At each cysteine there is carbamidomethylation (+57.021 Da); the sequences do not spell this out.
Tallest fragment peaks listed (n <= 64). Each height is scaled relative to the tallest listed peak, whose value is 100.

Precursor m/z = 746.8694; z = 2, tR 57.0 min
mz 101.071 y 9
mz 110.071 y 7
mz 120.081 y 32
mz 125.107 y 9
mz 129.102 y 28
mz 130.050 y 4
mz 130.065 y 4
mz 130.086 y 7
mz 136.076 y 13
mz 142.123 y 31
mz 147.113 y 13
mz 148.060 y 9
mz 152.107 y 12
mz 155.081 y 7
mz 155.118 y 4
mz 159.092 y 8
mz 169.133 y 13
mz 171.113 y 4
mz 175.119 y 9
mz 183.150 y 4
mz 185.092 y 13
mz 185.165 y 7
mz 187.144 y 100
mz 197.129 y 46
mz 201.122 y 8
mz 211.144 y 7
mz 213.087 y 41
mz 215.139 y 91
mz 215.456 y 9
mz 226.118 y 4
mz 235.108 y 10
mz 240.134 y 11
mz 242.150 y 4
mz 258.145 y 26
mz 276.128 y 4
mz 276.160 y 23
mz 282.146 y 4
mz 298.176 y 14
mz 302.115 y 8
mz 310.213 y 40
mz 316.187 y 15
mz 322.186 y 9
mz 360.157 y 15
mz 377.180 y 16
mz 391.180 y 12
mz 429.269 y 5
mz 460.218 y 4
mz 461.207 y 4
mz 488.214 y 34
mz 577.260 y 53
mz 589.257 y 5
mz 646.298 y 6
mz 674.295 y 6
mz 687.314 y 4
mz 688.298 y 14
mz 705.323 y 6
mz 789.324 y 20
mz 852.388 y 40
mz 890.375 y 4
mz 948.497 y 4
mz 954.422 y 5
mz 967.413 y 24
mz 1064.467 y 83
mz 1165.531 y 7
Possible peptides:
1. LTITPDFQWDEK, probability 0.99
Mods: none
Molecular formula: C69H101N15O22
Error: -0.2 ppm
Share of listed intensity explained: 77%
Organism: Mus musculus
Precursor neutral mass: 1491.724 Da
Specificity: one end was not made by the enzyme
Fragment ions: 147.113: y1; 276.160: y2; 391.180: y3; 577.260: y4; 705.323: y5; 852.388: y6; 967.413: y7; 1064.467: y8; 1165.531: y9; 215.139: b2; 429.269: b4; 129.102: y1-H2O; 130.086: y1-NH3; 258.145: y2-H2O; 687.314: y5-H2O; 688.298: y5-NH3; 197.129: b2-H2O; 310.213: b3-H2O; 187.144: a2; 185.092: internal PD-CO; 213.087: internal PD; 298.176: internal TIT-H2O; 302.115: internal WD; 316.187: internal TIT; 360.157: internal PDF; 488.214: internal PDFQ; 674.295: internal PDFQW; 789.324: internal PDFQWD; 101.071: Imm-Q; 120.081: Imm-F; 159.092: Imm-W

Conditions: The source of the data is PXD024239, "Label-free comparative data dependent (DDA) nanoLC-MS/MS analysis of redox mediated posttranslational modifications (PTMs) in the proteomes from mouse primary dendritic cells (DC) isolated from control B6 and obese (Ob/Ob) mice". The biological material was derived from Mus musculus. Protease for the digest: trypsin. Instrument = Q Exactive HF.